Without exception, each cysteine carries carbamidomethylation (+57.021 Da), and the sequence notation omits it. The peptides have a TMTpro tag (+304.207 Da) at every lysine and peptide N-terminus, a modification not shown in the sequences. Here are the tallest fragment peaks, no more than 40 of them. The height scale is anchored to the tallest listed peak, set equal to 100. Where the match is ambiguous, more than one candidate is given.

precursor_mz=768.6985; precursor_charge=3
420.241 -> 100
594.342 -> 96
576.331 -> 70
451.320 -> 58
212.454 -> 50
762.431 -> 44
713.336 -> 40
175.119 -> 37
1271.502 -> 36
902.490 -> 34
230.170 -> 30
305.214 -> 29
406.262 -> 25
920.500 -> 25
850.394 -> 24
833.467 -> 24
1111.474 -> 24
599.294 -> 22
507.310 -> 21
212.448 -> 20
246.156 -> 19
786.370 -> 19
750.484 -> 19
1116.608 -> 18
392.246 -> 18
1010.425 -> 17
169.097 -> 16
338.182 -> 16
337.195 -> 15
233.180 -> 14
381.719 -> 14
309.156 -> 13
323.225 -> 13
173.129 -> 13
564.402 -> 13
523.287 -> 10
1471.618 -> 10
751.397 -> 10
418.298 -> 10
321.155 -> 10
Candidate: TTSPAASICTCHNNFYR 0.99
Elemental formula: C91[13C]7H151N27[15N]2O31S2; Mass error: -0.5 ppm; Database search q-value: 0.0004; Organism: Rattus norvegicus
Peak identities:
420.241 -> 100 ?
594.342 -> 96 b3
576.331 -> 70 b3-H2O
451.320 -> 58 ?
212.454 -> 50 ?
762.431 -> 44 b5
713.336 -> 40 y5
175.119 -> 37 y1
1271.502 -> 36 y9
902.490 -> 34 b7-H2O
230.170 -> 30 ?
305.214 -> 29 whole tag
406.262 -> 25 b1
920.500 -> 25 b7
850.394 -> 24 y6
833.467 -> 24 b6
1111.474 -> 24 y8
599.294 -> 22 y4
507.310 -> 21 b2
212.448 -> 20 ?
246.156 -> 19 ?
786.370 -> 19 ?
750.484 -> 19 ?
1116.608 -> 18 ?
392.246 -> 18 ?
1010.425 -> 17 y7
169.097 -> 16 PA internal
338.182 -> 16 y2
337.195 -> 15 ?
233.180 -> 14 ?
381.719 -> 14 ?
309.156 -> 13 ?
323.225 -> 13 ?
173.129 -> 13 ?
564.402 -> 13 ?
523.287 -> 10 ?
1471.618 -> 10 y11
751.397 -> 10 ?
418.298 -> 10 ?
321.155 -> 10 y2-NH3

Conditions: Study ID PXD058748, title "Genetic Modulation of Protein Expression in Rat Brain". Sample: Rattus norvegicus. The sample: material: whole brain. The digest was prepared with trypsin. Acquired on Orbitrap Fusion with HCD.